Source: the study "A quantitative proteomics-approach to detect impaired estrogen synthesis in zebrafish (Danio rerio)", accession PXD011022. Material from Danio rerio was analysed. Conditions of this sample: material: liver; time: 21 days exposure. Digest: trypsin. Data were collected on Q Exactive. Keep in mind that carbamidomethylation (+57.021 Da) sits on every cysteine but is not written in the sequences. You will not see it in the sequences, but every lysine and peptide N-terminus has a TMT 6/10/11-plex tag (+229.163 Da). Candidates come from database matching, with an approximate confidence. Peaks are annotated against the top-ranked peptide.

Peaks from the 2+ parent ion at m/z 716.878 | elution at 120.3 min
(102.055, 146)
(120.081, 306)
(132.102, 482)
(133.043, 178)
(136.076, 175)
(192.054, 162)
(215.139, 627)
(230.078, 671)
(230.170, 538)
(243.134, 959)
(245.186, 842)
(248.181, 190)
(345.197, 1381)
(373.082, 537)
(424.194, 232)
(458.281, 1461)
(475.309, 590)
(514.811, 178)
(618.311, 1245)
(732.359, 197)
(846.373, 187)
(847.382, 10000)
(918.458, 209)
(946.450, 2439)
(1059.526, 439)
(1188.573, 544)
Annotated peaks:
mz,ion
132.102,y1
245.186,y2
345.197,b1
458.281,b2
618.311,b3
732.359,b4
847.382,b5
946.450,b6
1059.526,b7
1188.573,b8
918.458,a6
215.139,int. LE-CO
230.078,int. ND
243.134,int. LE
102.055,immonium E
133.043,immonium C(cam)
230.170,whole tag
ID: DICNDVLELL
ID confidence: very strong, 99%
Mods: only the fixed ones
Elemental formula: C59[13C]4H106N13[15N]O21S
Bond coverage: 9 of 9
Order not fixed by the main ion series: none